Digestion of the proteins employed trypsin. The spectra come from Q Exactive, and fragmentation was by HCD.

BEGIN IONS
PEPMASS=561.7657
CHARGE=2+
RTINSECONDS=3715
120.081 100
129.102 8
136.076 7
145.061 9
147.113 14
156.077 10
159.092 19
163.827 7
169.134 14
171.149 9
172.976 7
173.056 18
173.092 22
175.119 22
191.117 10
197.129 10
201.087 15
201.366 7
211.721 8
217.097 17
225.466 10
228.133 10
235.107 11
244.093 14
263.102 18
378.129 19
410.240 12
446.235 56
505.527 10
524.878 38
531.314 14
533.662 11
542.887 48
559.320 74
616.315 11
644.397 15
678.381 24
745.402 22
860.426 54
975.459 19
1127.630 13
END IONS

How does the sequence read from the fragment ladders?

Precursor: m/z 561.7657; charge: 2+; neutral mass: 1121.517 Da.

The y ladder begins at 19.018 (water plus a proton) and is read from the C-terminus:
y1 175.119: +156.101 = R
y? 446.235: +271.116 = a gap, perhaps D + R
y? 559.320: +113.085 = L/I
y? 745.402: +186.082 = W
y? 860.426: +115.024 = D
y? 975.459: +115.033 = D
MH+ exceeds the last y ion by 147.07, corresponding to F

Here is the b series, read from the N-terminus and starting from a proton (1.007):
b2 263.102: +262.095 = a gap, perhaps D + F, or M + M
b3 378.129: +115.027 = D

So far the sequence reads FDDWL[271.116]R, with masses in place of the unread parts. L stands for leucine or isoleucine, which have the same mass.

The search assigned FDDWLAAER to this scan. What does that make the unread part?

271.116: AAE, 271.117 by calculation
Peptide mass: 1121.514 Da (calculated).

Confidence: 99%
Ion assignments: 175.12 [y1], 446.24 [y4], 559.32 [y5], 745.40 [y6], 860.43 [y7], 975.46 [y8], 263.10 [b2], 378.13 [b3], 235.11 [a2], 173.09 [int. AE-CO], 201.09 [int. AE], 120.08 [imm. F], 159.09 [imm. W]